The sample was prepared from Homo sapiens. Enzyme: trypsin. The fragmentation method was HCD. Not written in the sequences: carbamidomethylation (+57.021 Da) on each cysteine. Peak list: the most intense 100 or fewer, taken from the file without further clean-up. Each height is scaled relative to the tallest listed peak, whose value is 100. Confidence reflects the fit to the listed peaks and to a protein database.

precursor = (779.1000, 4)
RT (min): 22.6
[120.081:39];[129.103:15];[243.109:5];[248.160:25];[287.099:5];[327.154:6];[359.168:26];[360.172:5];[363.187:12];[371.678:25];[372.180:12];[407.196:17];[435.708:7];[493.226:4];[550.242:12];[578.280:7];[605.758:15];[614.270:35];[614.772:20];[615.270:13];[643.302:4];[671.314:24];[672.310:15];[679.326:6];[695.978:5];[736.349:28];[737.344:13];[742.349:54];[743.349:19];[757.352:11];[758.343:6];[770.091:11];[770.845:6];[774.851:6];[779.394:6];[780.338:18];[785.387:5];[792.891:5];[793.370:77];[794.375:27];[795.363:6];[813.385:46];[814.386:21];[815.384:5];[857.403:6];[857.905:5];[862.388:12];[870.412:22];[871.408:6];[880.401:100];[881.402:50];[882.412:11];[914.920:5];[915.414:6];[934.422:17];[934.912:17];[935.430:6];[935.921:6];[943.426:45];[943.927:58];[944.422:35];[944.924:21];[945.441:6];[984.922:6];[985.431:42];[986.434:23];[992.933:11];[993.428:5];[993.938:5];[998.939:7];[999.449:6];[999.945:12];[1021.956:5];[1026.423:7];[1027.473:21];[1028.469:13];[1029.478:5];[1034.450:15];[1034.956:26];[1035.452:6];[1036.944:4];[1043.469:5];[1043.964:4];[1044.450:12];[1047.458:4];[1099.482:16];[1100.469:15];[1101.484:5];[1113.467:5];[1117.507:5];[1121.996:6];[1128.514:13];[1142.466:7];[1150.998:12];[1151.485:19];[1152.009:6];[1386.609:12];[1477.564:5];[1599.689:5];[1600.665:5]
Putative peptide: DSRPSQAAGDNQGDEAKEQTFSGGTSQDTK with an M+1 precursor
How sure: 90%
Modified residues: none
Taxon: Homo sapiens
Observed mass: 3112.371 Da (M+1 peak)
Residues the ladder does not order: D1-R3, P4-Q6, K17-Q19, S26-Q27, T29-K30
Ions assigned:
imm F: 120.081
y1-H2O: 129.103
int(NQ): 243.109
y2: 248.160
int(GDN): 287.099
b6-H2O^2+: 327.154
b3: 359.168
b3 13C: 360.172
y3: 363.187
b7^2+: 371.678
b7^2+ 13C: 372.180
b8^2+: 407.196
b9^2+: 435.708
b10^2+: 493.226
b11^2+: 550.242
y5: 578.280
b12-NH3^2+: 605.758
b12^2+: 614.270
b12^2+ 13C: 614.772
b12^2+ 13C2: 615.270
b6: 671.314
y6: 679.326
b20^3+: 695.978
y7: 736.349
b7: 742.349
b7 13C: 743.349
y14^2+: 757.352
a8: 785.387
y15^2+: 792.891
y8: 793.370
y8 13C: 794.375
b8-H2O: 795.363
b8: 813.385
b8 13C: 814.386
b8 13C2: 815.384
y16^2+: 857.403
y16^2+ 13C: 857.905
y9-H2O: 862.388
b9: 870.412
b9 13C: 871.408
y9: 880.401
y9 13C: 881.402
y9 13C2: 882.412
y17^2+: 914.920
y17^2+ 13C: 915.414
y18-H2O^2+: 934.422
y18-NH3^2+: 934.912
y18^2+: 943.426
y18^2+ 13C: 943.927
y18^2+ 13C2: 944.422
y18^2+ 13C3: 944.924
b10: 985.431
b10 13C: 986.434
b19^2+: 992.933
b19^2+ 13C: 993.428
b19^2+ 13C2: 993.938
y19-NH3^2+: 998.939
y19-NH3^2+ 13C: 999.449
y19-NH3^2+ 13C2: 999.945
y10: 1027.473
y10 13C: 1028.469
y10 13C2: 1029.478
b20-H2O^2+: 1034.450
b20-NH3^2+: 1034.956
b20-NH3^2+ 13C: 1035.452
b20^2+: 1043.469
b20^2+ 13C: 1043.964
b11: 1099.482
y21-NH3^2+: 1113.467
y21^2+: 1121.996
y11: 1128.514
b22-H2O^2+: 1151.485
b16: 1599.689